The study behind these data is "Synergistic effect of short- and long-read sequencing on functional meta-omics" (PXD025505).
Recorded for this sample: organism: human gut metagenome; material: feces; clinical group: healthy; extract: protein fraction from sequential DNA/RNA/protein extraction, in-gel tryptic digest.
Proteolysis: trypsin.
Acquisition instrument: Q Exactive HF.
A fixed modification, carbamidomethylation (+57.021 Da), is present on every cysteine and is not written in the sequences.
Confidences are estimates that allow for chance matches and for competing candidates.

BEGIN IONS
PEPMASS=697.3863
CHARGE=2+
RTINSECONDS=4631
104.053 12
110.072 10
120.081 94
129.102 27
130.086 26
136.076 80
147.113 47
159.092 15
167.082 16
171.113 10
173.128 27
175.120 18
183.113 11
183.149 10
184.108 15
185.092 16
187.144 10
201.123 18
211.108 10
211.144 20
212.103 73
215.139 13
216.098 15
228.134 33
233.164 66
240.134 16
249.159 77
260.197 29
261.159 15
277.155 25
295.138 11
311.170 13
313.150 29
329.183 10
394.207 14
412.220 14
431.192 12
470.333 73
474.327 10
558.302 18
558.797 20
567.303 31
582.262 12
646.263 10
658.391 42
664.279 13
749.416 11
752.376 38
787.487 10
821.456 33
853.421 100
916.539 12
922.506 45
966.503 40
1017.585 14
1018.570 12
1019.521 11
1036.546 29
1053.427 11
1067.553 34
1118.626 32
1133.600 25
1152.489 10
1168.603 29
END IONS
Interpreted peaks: 104.053 = M immonium, 120.081 = F immonium, 129.102 = y1-H2O, 130.086 = y1-NH3, 136.076 = Y immonium, 147.113 = y1, 183.149 = int. PL-CO, 184.108 = int. PN-CO, 211.144 = int. PL, 212.103 = int. PN, 216.098 = int. NT, 233.164 = a2, 260.197 = y2, 261.159 = b2, 295.138 = int. PNT-H2O, 313.150 = int. PNT, 470.333 = y4, 558.302 = y10-H2O 2+, 567.303 = y10 2+, 658.391 = y6, 664.279 = int. PNTYGM, 821.456 = y7, 922.506 = y8, 1019.521 = y9-NH3, 1036.546 = y9, 1133.600 = y10
Plausible peptides:
1) LFPNTYGMPLIK: 0.90
Elemental formula: C67H104N14O16S | Calculated mass: 1392.7475 Da | Share of listed intensity explained: 53% | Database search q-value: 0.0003 | Order not fixed by the main ion series: L1-F2, G7-M8, P9-L10
Probable second peptide in the scan: LNTTITGLEMFR/2 at m/z 698.37, with 175.120 = y1, 228.134 = b2, 329.183 = b3, 752.376 = y6, 853.421 = y7, 966.503 = y8, 1067.553 = y9, 1168.603 = y10